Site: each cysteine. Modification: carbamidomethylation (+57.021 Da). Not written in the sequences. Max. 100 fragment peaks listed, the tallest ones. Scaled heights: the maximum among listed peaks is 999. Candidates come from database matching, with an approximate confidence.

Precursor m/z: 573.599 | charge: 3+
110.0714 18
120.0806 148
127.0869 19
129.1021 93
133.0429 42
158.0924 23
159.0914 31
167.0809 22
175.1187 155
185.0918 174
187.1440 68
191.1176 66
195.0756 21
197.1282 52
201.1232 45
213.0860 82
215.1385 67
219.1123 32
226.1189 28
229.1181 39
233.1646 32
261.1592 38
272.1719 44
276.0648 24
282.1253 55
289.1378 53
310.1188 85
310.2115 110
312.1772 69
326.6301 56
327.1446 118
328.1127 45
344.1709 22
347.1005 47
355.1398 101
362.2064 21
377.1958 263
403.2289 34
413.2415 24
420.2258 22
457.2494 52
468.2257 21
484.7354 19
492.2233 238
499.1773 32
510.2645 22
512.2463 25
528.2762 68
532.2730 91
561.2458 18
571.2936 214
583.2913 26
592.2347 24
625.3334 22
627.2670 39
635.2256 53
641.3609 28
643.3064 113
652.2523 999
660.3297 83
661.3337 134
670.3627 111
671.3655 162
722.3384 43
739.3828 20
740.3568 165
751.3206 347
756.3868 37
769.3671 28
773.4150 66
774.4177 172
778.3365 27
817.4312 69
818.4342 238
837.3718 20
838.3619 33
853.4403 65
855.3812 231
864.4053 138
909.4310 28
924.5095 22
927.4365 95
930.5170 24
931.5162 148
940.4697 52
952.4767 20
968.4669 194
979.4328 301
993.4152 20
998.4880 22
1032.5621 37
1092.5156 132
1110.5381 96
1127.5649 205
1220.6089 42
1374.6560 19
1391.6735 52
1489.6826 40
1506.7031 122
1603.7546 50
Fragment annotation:
m/z 175.12: y1
m/z 377.20: y3
m/z 492.22: y4
m/z 652.25: y5
m/z 326.63: y5 2+
m/z 751.32: y6
m/z 864.41: y7
m/z 979.43: y8
m/z 1092.52: y9
m/z 1220.61: y10
m/z 1391.67: y12
m/z 1506.70: y13
m/z 1603.75: y14
m/z 213.09: b2
m/z 328.11: b3
m/z 499.18: b5
m/z 627.27: b6
m/z 740.36: b7
m/z 855.38: b8
m/z 968.47: b9
m/z 484.74: b9 2+
m/z 158.09: y1-NH3
m/z 635.23: y5-NH3
m/z 1374.66: y12-NH3
m/z 1489.68: y13-NH3
m/z 195.08: b2-H2O
m/z 722.34: b7-H2O
m/z 837.37: b8-H2O
m/z 838.36: b8-NH3
m/z 185.09: a2
m/z 940.47: a9
m/z 201.12: internal-ID-CO
m/z 229.12: internal-ID
m/z 276.06: internal-CD
m/z 347.10: internal-CDA
m/z 512.25: internal-PDGNK
m/z 625.33: internal-PDGNKI
m/z 133.04: C(cam) immonium
Call: DPDGNKIDLVCDAMR
Chance of being right: 99%
Modified residues: only the fixed ones
Chemical formula: C69H115N21O26S2
Explained intensity: 52%
Observed mass: 1717.775 Da
Order not shown by the fragments: G4-N5, A13-M14

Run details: The protease here was trypsin. The measurements were made on Orbitrap Fusion Lumos.